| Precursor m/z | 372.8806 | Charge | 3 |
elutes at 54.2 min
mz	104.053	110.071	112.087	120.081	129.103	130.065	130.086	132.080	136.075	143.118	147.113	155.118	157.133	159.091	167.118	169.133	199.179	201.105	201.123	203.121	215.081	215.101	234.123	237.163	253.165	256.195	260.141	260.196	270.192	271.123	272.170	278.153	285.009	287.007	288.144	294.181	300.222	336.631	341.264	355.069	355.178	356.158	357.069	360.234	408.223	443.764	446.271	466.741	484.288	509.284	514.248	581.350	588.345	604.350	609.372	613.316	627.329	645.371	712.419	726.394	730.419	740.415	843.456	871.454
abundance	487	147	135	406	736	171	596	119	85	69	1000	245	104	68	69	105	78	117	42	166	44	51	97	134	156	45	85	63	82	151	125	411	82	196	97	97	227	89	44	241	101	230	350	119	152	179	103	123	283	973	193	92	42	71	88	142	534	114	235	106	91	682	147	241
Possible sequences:
1) VMRPELIMK (very high)
Monoisotopic mass: 1115.6195 Da
Error: +0.4 ppm
Share of listed intensity explained: 42%
Cleavages seen: 7 of 8
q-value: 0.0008
Organism: Mus musculus
Stretches of unproven order: P4-E5
Annotation:
mz,ion
147.113,y1
278.153,y2
730.419,y6
443.764,y7++
509.284,y8++
613.316,b5
726.394,b6
129.103,y1-H2O
130.086,y1-NH3
260.141,y2-H2O
234.123,b4-NH3++
203.121,a2
514.248,MRPE internal
104.053,M immonium
112.087,R-NH3 immonium

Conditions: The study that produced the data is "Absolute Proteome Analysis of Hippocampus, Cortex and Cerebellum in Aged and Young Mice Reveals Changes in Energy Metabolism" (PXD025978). Source organism: Mus musculus. Recorded for this sample: strain: C57BL/10J; extract: SDS lysate, MED FASP LysC and trypsin digest. Digestion protease: trypsin. Precursors were fragmented using HCD; instrument: Q Exactive HF.